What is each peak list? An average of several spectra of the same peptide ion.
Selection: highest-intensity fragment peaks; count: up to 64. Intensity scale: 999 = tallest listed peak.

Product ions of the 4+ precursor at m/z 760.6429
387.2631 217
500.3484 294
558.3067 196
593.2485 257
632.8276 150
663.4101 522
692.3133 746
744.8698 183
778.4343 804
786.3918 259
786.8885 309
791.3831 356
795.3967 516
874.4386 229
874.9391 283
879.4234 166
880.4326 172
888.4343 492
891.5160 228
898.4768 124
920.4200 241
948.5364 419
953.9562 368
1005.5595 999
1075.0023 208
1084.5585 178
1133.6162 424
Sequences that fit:
- KDDYAVVEKPTLETWMQGGLDYIVLR (confidence 0.99)
Calculated monoisotopic mass: 3038.5423 Da; Matched intensity: 89%; Bond coverage: 15 of 25; Stretches of unproven order: K1-A5, K9-E13, V24-R26
Assignments:
ion	m/z
y3	387.2631
y4	500.3484
y10-H2O++	558.3067
b5	593.2485
y11++	632.8276
y5	663.4101
b6	692.3133
b13++	744.8698
y6	778.4343
b14-H2O++	786.3918
b14-NH3++	786.8885
b7	791.3831
b14++	795.3967
b15-H2O++	879.4234
b15++	888.4343
y7	891.5160
b8	920.4200
y8	948.5364
b16++	953.9562
y9	1005.5595
b19++	1075.0023
y10	1133.6162

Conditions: Sample organism: Zea mays. The fragments were produced by CID.